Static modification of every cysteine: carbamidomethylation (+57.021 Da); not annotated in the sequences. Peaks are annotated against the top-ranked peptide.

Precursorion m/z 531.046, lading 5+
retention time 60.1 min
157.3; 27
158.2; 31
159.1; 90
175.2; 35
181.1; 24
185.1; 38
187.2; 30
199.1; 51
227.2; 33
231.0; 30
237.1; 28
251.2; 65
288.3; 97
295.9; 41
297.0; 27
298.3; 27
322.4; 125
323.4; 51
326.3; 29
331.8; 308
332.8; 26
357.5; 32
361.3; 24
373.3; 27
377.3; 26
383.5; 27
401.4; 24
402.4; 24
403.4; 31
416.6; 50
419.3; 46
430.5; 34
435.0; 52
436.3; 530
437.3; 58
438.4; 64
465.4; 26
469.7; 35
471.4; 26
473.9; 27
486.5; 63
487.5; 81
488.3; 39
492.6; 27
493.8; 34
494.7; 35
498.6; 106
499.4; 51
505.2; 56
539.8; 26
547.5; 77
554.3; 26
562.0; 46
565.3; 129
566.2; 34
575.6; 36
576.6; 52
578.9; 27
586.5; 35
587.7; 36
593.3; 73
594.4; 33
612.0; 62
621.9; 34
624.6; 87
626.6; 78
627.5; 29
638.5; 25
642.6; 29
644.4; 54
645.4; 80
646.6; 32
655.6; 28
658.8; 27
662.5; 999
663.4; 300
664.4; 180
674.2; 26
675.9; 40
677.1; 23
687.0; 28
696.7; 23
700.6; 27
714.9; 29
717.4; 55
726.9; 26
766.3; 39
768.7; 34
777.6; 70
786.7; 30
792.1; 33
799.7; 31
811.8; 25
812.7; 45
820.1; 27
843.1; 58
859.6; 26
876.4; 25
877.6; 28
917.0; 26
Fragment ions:
- y1, 175.2
- y2, 322.4
- y3, 436.3
- y4, 565.3
- y5, 662.5
- y5²⁺, 331.8
- y7, 876.4
- b2, 159.1
- b4, 377.3
- y5-NH3, 645.4
- b3-H2O, 288.3
- y3 M+1, 437.3
- y4 M+1, 566.2
- y5 M+1, 663.4
Best match: GTFAQLSELHCDKLHVDPENFR with a calcium ion in place of two protons (+37.947 Da); the site is not settled [0.90]
Observed mass: 2650.194 Da

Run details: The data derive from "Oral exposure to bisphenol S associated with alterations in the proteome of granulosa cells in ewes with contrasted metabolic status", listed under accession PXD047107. Origin (species): Ovis aries. Sample details: strain: Ile-de-France; material: granulosa cells from preovulatory follicles; fraction: gel band 3. Proteins were proteolysed with trypsin. Mass spectrometer: LTQ Orbitrap Velos. Fragment m/z values are accurate only to about 0.5.